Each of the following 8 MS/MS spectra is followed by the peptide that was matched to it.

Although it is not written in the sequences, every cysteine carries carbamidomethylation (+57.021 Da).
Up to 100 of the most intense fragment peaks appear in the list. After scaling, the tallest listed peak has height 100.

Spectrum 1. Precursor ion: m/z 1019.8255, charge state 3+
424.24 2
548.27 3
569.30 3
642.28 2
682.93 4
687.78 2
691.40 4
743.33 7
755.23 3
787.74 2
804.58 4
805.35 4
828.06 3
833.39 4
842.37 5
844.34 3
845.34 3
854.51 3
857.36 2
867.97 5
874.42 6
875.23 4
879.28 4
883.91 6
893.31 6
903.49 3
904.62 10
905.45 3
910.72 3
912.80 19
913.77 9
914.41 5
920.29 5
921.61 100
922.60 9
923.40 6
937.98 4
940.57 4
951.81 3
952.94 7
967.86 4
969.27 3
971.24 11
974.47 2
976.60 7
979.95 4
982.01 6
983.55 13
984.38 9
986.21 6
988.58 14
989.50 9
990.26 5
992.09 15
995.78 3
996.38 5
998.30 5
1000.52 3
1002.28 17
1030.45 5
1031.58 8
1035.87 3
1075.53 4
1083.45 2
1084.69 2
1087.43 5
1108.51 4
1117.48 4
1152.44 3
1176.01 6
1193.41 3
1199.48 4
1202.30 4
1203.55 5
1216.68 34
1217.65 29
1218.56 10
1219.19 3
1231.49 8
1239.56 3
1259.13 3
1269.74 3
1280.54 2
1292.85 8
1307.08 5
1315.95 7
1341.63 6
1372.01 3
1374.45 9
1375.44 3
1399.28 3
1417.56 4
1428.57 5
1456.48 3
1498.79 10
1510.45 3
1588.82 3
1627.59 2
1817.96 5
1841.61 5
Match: KALDIGEDTSSVPGQGQTADVNPNDSTVNK [confident]
Modifications: none | Calculated mass: 3056.4534 Da | Precursor mass error: +0.4 ppm | Intensity explained: 40% | Backbone bonds with an ion: 11 of 29 | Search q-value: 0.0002
Fragment matches: y5 at 548.27, y8 at 874.42, y18-H2O^2+ or y18-NH3^2+ at 912.80, y18^2+ at 921.61, y19^2+ at 971.24, b20^2+ at 986.21, y9 at 988.58, y9 isotope at 989.50, b10 at 1030.45, b11 at 1117.48, b12 at 1216.68, b12 isotope at 1217.65, y25^2+ at 1259.13, y13 at 1374.45, y13 isotope at 1375.44, b28^2+ at 1399.28, b15 at 1498.79

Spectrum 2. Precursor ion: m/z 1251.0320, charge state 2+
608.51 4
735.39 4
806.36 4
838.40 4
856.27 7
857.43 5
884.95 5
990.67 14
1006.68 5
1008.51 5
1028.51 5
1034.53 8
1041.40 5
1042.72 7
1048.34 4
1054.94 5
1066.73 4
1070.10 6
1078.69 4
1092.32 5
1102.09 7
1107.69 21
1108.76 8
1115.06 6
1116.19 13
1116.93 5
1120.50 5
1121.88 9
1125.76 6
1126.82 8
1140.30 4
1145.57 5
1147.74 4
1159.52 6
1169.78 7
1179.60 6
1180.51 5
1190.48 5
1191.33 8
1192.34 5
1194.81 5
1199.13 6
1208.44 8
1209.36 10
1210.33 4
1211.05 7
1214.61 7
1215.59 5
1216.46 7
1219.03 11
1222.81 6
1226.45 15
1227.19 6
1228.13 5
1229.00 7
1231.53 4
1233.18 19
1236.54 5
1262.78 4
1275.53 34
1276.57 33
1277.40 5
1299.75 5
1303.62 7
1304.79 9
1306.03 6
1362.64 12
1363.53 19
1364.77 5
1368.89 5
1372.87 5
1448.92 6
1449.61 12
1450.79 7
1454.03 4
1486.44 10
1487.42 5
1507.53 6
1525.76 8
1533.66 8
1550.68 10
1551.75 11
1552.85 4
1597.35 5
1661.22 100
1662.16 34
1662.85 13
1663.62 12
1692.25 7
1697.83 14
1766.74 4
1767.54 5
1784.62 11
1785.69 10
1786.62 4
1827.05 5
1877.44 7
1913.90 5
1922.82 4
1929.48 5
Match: NDDGWESFTSSPGDSLAYSYFR [confident]
Modifications: none | Calculated mass: 2500.0455 Da | Precursor mass error: +1.6 ppm | Intensity explained: 26% | Backbone bonds with an ion: 9 of 21 | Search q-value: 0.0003
Fragment matches: y5 at 735.39, y6 at 806.36, b11-H2O at 1208.44, b11-NH3 at 1209.36, b11-NH3 isotope at 1210.33, b11 at 1226.45, y11 at 1275.53, y11 isotope at 1276.57, y12 at 1362.64, b13-NH3 at 1363.53, y13 at 1449.61, y13 isotope at 1450.79, y14-NH3 at 1533.66, y14 at 1550.68, y14 isotope at 1551.75, y15 at 1697.83, y16 at 1784.62, y16 isotope at 1785.69, y17 at 1913.90

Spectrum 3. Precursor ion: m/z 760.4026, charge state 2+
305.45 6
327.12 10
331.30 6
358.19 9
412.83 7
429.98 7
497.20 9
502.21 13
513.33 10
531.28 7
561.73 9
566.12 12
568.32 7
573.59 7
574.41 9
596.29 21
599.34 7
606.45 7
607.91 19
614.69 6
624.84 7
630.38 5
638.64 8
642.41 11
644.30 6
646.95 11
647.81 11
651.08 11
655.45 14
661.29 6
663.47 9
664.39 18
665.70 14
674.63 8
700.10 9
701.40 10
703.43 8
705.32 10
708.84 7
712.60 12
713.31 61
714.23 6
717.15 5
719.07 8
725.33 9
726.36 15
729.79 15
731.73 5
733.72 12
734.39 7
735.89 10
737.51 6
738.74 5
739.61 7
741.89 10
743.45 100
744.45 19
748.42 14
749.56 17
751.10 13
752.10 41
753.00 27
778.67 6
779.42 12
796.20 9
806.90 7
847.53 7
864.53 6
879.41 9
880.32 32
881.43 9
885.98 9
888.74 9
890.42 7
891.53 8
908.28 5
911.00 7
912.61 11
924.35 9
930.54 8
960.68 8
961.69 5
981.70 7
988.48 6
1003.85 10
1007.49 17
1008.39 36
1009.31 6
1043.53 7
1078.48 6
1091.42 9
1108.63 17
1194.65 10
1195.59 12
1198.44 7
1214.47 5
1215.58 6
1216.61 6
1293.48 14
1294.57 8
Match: INVSVQTDGSTIGTK [fairly confident]
Modifications: none | Calculated mass: 1518.7890 Da | Precursor mass error: +1.1 ppm | Intensity explained: 9% | Backbone bonds with an ion: 7 of 14 | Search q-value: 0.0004
Fragment matches: b3 at 327.12, y5-NH3 at 502.21, b5 at 513.33, y6 at 606.45, y13^2+ at 646.95, y7 at 663.47, b7-NH3 at 725.33, y9 at 879.41, y10 at 1007.49, b12 at 1215.58

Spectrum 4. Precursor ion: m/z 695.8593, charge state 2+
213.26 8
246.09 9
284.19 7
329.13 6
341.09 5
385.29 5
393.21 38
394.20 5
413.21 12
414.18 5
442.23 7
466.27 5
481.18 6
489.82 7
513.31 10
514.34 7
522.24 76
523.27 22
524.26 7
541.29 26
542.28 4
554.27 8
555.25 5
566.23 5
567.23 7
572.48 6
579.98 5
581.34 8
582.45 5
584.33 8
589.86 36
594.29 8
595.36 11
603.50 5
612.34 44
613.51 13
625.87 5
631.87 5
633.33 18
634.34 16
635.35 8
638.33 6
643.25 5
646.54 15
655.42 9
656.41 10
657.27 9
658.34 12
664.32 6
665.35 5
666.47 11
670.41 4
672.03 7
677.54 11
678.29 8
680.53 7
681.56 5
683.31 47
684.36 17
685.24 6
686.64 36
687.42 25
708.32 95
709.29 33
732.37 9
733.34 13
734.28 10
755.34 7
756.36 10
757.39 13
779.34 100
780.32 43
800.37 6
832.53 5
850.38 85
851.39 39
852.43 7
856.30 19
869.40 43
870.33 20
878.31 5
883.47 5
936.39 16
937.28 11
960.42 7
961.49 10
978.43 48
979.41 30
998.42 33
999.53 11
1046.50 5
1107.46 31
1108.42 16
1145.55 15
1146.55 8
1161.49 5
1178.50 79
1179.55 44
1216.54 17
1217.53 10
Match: VLAEQAAWEFAR [confident]
Modifications: none | Calculated mass: 1389.7041 Da | Precursor mass error: -0.0 ppm | Intensity explained: 74% | Backbone bonds with an ion: 11 of 11 | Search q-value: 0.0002
Fragment matches: b2 at 213.26, y2 at 246.09, b3 at 284.19, a4 at 385.29, y3 at 393.21, y3 isotope at 394.20, b4 at 413.21, b4 isotope at 414.18, y8^2+ at 489.82, a5 at 513.31, y4 at 522.24, b5 at 541.29, b5 isotope at 542.28, y9^2+ at 554.27, a6 at 584.33, y10^2+ at 589.86, b6-H2O at 594.29, b6-NH3 at 595.36, b6 at 612.34, b6 isotope at 613.51, y11^2+ at 646.54, b7 at 683.31, b7 isotope at 684.36, prec-H2O^2+ at 686.64, y5 at 708.32, y5 isotope at 709.29, y6 at 779.34, y6 isotope at 780.32, y7 at 850.38, y7 isotope at 851.39, b8 at 869.40, b8 isotope at 870.33, y8-H2O at 960.42, y8-NH3 at 961.49, y8 at 978.43, y8 isotope at 979.41, b9 at 998.42, b9 isotope at 999.53, y9 at 1107.46, y9 isotope at 1108.42, b10 at 1145.55, b10 isotope at 1146.55, y10-NH3 at 1161.49, y10 at 1178.50, y10 isotope at 1179.55, b11 at 1216.54, b11 isotope at 1217.53

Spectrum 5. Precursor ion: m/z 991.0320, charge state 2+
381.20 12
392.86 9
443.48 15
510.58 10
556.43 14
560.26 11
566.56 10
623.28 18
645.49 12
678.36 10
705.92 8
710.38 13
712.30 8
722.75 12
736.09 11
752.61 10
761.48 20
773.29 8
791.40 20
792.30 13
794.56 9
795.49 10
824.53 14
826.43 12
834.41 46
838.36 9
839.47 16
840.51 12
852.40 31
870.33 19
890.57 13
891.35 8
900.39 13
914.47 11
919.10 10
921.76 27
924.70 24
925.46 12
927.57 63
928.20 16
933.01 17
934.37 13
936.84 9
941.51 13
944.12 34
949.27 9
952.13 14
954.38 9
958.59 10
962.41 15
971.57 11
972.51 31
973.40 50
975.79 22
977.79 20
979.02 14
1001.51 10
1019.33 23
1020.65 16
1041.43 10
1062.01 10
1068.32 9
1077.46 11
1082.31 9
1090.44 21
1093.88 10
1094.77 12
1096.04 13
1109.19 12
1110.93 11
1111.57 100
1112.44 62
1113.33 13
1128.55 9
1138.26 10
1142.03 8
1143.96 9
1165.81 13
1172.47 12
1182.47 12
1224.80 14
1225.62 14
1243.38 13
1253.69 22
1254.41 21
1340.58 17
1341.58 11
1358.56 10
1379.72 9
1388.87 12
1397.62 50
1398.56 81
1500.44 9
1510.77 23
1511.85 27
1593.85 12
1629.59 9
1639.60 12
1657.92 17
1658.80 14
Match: LPLFLGSADDISELLSYK [fairly confident]
Modifications: none | Calculated mass: 1980.0456 Da | Precursor mass error: +2.0 ppm | Intensity explained: 15% | Backbone bonds with an ion: 8 of 17 | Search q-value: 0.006
Fragment matches: a5 at 556.43, y5 or b6-H2O at 623.28, b7-H2O at 710.38, y7 at 839.47, b9 at 914.47, y10 at 1182.47, y11 at 1253.69, y12 or b13-H2O at 1340.58, b13 at 1358.56, y13 at 1397.62, y14 at 1510.77, y14 isotope at 1511.85, y15 at 1657.92, y15 isotope at 1658.80

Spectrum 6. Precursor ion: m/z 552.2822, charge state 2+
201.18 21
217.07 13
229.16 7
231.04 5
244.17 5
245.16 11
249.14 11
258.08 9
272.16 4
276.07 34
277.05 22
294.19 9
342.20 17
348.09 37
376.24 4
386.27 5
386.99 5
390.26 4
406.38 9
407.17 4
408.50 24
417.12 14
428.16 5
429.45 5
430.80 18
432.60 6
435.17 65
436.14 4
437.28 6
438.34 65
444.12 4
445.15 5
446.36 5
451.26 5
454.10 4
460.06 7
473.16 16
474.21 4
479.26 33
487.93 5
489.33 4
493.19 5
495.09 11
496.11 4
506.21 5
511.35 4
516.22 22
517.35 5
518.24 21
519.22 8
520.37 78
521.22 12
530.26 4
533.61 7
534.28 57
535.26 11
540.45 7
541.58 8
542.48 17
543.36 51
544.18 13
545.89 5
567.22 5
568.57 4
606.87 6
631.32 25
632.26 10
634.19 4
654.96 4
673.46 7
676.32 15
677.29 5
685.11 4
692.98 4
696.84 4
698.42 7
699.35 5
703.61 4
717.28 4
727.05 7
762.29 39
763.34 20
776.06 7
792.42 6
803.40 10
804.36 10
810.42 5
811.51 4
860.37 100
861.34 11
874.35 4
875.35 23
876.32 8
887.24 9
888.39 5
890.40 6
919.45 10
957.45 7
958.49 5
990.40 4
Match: DIIMLSHM[Oxidation]K [confident]
Modifications: oxidation on M8 | Calculated mass: 1102.5515 Da | Precursor mass error: -1.5 ppm | Intensity explained: 33% | Backbone bonds with an ion: 6 of 8 | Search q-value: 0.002
Fragment matches: a2 at 201.18, b2 at 229.16, y2-H2O at 276.07, y2 at 294.19, b3 at 342.20, y7^2+ at 438.34, b4 at 473.16, b4 isotope at 474.21, b8^2+ at 479.26, y4 at 518.24, y4 isotope at 519.22, prec-H2O^2+ at 543.36, y5 at 631.32, y5 isotope at 632.26, y6 at 762.29, y6 isotope at 763.34, b7-H2O at 792.42, b7 at 810.42, y7 at 875.35, y7 isotope at 876.32, b8 at 957.45, b8 isotope at 958.49

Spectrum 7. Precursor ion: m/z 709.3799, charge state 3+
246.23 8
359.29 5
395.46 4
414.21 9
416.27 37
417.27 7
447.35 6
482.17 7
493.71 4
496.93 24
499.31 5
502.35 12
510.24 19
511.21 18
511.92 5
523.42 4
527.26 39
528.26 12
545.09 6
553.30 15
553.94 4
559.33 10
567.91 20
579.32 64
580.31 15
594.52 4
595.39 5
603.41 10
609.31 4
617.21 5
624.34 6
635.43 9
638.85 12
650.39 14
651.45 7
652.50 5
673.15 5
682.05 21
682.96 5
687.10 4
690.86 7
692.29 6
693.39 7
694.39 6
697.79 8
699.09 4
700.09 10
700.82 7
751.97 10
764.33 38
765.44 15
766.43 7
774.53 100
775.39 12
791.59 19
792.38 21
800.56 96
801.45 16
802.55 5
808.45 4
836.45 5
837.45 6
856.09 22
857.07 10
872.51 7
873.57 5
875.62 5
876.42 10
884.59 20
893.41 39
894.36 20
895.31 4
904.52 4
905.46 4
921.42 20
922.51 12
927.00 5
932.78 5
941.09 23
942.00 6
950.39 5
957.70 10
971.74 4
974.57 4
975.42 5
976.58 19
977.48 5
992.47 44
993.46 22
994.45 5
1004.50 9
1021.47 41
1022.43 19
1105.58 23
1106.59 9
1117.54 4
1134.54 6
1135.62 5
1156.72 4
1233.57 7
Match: IGENLPSPLAIQENAYGLAR [confident]
Modifications: none | Calculated mass: 2125.1168 Da | Precursor mass error: +0.5 ppm | Intensity explained: 73% | Backbone bonds with an ion: 15 of 19 | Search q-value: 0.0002
Fragment matches: y2 at 246.23, y3 at 359.29, b4 at 414.21, y4 at 416.27, y4 isotope at 417.27, b10^2+ at 496.93, b5-NH3 at 510.24, b5 at 527.26, b5 isotope at 528.26, b11^2+ at 553.30, y10^2+ at 567.91, y5 at 579.32, y5 isotope at 580.31, y11^2+ at 603.41, b6 at 624.34, y6 at 650.39, y6 isotope at 651.45, b13^2+ at 682.05, b7-H2O at 693.39, y14^2+ at 751.97, y7 at 764.33, y7 isotope at 765.44, b15^2+ at 774.53, y15-H2O^2+ at 791.59, y15^2+ at 800.56, b8 at 808.45, b16^2+ at 856.09, y8-NH3 at 876.42, b17^2+ at 884.59, y8 at 893.41, y8 isotope at 894.36, b9 at 921.42, b9 isotope at 922.51, b18^2+ at 941.09, b19^2+ at 976.58, b10 at 992.47, b10 isotope at 993.46, y9-NH3 at 1004.50, y9 at 1021.47, y9 isotope at 1022.43, b11 at 1105.58, b11 isotope at 1106.59, y10-NH3 at 1117.54, y10 at 1134.54, y10 isotope at 1135.62, b12 at 1233.57

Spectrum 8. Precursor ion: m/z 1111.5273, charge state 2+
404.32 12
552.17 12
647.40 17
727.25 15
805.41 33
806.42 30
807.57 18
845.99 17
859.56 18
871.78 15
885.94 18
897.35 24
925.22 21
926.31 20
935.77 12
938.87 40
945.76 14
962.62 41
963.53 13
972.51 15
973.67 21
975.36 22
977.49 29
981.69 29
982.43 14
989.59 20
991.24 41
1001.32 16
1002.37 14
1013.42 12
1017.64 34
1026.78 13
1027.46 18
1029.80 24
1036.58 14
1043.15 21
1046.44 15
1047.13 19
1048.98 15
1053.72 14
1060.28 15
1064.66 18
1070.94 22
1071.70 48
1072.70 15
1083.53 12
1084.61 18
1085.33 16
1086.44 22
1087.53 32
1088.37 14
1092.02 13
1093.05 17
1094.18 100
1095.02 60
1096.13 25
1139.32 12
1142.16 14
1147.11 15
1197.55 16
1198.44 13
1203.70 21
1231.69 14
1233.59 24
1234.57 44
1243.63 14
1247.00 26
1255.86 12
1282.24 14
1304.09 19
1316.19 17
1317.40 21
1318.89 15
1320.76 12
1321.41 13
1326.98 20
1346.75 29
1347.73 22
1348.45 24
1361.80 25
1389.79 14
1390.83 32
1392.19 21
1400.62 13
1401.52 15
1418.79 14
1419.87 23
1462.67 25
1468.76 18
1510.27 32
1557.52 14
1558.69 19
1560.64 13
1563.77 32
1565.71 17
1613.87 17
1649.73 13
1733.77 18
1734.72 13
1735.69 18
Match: IFLDGNTDLEEGLSAAGDGAEK [fairly confident]
Modifications: none | Calculated mass: 2221.0386 Da | Precursor mass error: +0.6 ppm | Intensity explained: 18% | Backbone bonds with an ion: 9 of 21 | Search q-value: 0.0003
Fragment matches: y4 at 404.32, y7 at 647.40, y9 at 805.41, b8-NH3 at 859.56, y19^2+ at 925.22, b9-NH3 at 972.51, y11 at 975.36, y20^2+ at 981.69, b9 at 989.59, y12-NH3 at 1087.53, y12-NH3 isotope at 1088.37, y13 at 1233.59, y14 at 1346.75, y14 isotope at 1347.73, b13-NH3 at 1400.62, b15-NH3 at 1558.69, y18 at 1733.77, y18 isotope at 1734.72

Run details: Source species: Ceratopteris richardii. Proteolysis: trypsin. The measurements were made on Orbitrap Fusion. Fragments were measured at unit resolution, so match them within 0.5 m/z.